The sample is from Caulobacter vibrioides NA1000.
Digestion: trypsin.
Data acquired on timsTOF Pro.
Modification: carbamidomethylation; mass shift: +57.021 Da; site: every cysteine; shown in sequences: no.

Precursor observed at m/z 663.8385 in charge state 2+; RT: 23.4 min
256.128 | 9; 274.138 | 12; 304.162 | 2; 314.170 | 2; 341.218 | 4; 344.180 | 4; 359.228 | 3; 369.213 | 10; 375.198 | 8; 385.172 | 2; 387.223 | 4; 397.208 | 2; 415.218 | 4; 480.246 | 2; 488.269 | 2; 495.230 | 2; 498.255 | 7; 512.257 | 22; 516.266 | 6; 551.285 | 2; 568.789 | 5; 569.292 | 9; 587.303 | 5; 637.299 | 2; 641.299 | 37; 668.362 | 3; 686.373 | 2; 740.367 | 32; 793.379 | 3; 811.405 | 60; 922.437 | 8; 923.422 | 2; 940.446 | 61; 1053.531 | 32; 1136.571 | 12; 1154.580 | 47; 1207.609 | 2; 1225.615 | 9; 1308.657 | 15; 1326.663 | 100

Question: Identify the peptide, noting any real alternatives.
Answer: TATLEAVEHAER
Conf.: very strong, 99%
Competing matches: none

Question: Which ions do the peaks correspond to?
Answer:
* 256.128 = b3-H2O
* 274.138 = b3
* 304.162 = y2
* 314.170 = LEA internal
* 344.180 = TLE internal
* 359.228 = a4
* 369.213 = b4-H2O
* 375.198 = y3
* 387.223 = b4
* 415.218 = ATLE internal
* 488.269 = a5
* 495.230 = y4-NH3
* 498.255 = b5-H2O
* 512.257 = y4
* 516.266 = b5
* 568.789 = y10-H2O^2
* 569.292 = b6-H2O
* 587.303 = b6
* 641.299 = y5
* 668.362 = b7-H2O
* 686.373 = b7
* 740.367 = y6
* 811.405 = y7
* 922.437 = y8-H2O
* 923.422 = y8-NH3
* 940.446 = y8
* 1053.531 = y9
* 1136.571 = y10-H2O
* 1154.580 = y10
* 1207.609 = y11-H2O
* 1225.615 = y11
* 1326.663 = precursor

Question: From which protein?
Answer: DUF883 domain-containing protein (CCNA_03674, A0A0H3CC69), residues 16 to 27.